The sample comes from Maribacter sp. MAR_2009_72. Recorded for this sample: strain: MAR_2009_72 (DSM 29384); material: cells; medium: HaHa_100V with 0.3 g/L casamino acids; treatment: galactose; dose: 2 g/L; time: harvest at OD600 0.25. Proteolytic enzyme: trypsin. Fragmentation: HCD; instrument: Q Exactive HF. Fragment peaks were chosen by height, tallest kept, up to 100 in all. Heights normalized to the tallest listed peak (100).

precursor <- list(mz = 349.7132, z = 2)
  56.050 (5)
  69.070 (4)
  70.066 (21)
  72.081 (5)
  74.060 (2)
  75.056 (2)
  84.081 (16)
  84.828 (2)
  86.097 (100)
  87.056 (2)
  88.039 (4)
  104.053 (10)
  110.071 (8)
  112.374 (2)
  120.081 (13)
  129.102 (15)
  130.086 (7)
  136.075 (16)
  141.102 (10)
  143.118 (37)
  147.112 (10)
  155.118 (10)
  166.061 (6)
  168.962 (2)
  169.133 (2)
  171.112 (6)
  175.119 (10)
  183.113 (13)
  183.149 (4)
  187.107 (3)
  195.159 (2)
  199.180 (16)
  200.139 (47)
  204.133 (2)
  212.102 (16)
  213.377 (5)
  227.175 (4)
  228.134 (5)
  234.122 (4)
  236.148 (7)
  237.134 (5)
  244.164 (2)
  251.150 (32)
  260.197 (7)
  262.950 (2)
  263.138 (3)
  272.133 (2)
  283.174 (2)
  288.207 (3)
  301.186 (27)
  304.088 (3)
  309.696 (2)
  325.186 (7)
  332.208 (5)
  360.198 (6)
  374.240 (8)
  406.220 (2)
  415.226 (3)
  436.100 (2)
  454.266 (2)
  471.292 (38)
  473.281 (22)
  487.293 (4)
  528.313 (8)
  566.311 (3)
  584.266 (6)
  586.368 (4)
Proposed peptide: GILNPGK - 95%
Calculated monoisotopic mass: 697.4123 Da
Precursor mass error: -0.6 ppm
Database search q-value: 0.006
Observed mass: 697.412 Da
Order not shown by the fragments: G1-I2
Matched peaks:
m/z 70.07: imm. P
m/z 84.08: imm. K-NH3
m/z 86.10: imm. L/I
m/z 87.06: imm. N
m/z 129.10: y1-H2O+
m/z 130.09: y1-NH3+
m/z 143.12: a2+
m/z 147.11: y1+
m/z 171.11: b2+
m/z 187.11: y2-NH3+
m/z 204.13: y2+
m/z 283.17: y3-H2O+
m/z 301.19: y3+
m/z 325.19: internal-LNP
m/z 415.23: y4+
m/z 528.31: y5+